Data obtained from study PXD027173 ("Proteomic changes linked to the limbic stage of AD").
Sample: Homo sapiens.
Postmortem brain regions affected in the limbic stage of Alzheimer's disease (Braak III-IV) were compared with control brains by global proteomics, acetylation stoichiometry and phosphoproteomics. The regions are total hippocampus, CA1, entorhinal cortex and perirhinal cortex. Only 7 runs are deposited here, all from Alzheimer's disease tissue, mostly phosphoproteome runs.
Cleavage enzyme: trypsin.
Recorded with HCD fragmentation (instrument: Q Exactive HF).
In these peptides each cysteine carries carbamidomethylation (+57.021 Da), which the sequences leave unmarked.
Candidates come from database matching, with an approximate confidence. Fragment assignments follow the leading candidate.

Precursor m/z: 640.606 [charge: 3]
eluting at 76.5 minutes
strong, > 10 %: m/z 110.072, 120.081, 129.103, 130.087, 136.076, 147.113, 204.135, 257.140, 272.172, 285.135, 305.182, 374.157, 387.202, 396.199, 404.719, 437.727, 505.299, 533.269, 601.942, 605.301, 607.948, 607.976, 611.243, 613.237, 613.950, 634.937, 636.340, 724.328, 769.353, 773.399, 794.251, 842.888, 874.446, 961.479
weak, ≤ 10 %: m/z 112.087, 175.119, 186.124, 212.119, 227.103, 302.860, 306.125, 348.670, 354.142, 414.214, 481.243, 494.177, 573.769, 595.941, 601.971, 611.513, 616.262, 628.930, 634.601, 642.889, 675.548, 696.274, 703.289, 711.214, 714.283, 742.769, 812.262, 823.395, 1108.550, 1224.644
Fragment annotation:
- y1, 147.113
- y2, 204.135
- y3, 305.182
- y5, 505.299
- y6, 636.340
- y7, 773.399
- y7(2+), 387.202
- y8, 874.446
- y8(2+), 437.727
- y9, 961.479
- y9(2+), 481.243
- y10, 1108.550
- y11(2+), 605.301
- b2, 285.135
- b6, 711.214
- b7, 812.262
- y1-18, 129.103
- y1-17, 130.087
- y2-18, 186.124
- y15-98(2+), 769.353
- y16-98(2+), 842.888
- b6-98, 613.237
- b7-98, 714.283
- b7-18, 794.251
- b13-18(2+), 742.769
- a2, 257.140
- precursor-98(3+), 607.948
- precursor-18(3+), 634.601
- immonium H, 110.072
- immonium F, 120.081
- precursor-18(3+)+i, 634.937
Proposed peptides: {"HFGS(ph)SDTFSTHMSLTGK": "medium", "HFGSS(ph)DTFSTHMSLTGK": "very low"}
Protein's organism: Homo sapiens